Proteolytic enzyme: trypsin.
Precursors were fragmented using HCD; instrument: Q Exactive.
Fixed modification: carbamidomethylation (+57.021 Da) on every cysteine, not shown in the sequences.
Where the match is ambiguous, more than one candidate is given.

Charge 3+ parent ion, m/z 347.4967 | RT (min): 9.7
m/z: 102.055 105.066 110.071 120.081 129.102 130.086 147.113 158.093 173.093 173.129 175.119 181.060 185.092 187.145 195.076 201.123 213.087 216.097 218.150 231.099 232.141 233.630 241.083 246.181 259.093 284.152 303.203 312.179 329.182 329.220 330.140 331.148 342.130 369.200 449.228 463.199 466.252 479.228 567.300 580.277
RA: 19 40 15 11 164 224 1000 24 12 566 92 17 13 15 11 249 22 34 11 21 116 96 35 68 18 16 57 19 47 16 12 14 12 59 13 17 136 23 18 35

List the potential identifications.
{"SQEETPGHR": "secure"}

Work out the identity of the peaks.
y1	175.12
y2	312.18
y3	369.20
y4	466.25
y4²⁺	233.63
y5	567.30
y5²⁺	284.15
b2	216.10
y1-NH3	158.09
y4-NH3	449.23
imm(E)	102.06
imm(H)	110.07